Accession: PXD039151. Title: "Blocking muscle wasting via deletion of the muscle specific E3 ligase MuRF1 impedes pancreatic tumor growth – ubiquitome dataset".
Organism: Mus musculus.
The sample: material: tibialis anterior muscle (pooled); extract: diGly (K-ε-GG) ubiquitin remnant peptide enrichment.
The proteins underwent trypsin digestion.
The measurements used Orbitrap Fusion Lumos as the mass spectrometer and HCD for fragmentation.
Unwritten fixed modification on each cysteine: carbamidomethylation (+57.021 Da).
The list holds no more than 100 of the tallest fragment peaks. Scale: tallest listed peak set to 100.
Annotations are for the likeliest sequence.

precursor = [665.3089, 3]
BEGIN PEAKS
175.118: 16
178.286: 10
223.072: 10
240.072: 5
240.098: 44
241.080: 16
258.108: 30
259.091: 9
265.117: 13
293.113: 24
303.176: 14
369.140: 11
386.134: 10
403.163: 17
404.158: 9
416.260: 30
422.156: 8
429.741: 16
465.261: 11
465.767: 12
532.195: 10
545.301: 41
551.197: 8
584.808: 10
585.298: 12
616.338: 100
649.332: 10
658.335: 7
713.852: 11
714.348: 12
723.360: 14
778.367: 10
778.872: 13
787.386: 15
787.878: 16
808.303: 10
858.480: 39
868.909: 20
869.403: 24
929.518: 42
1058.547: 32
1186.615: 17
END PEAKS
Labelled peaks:
175.118 → y1
303.176 → y2
416.260 → y3
545.301 → y4
616.338 → y5
858.480 → y6
429.741 → y6^2
929.518 → y7
465.261 → y7^2
1058.547 → y8
1186.615 → y9
658.335 → y10^2
787.386 → y12^2
868.909 → y13^2
258.108 → b2
808.303 → b6
584.808 → y9-18^2
585.298 → y9-17^2
649.332 → y10-18^2
713.852 → y11-18^2
714.348 → y11-17^2
778.367 → y12-18^2
778.872 → y12-17^2
240.098 → b2-18
241.080 → b2-17
403.163 → b3-18
532.195 → b4-18
259.091 → internal EE
265.117 → internal YE-28
293.113 → internal YE
422.156 → internal YEE
551.197 → internal YEEE
465.767 → y7^2 iso1
ID: EQYEEEQEAK(+114.04)AELQR, 99%
Chemical formula: C82H128N24O34; Calculated monoisotopic mass: 1992.9025 Da; Error: +1.2 ppm; Explained intensity: 86%; Precursor neutral mass: 1992.905 Da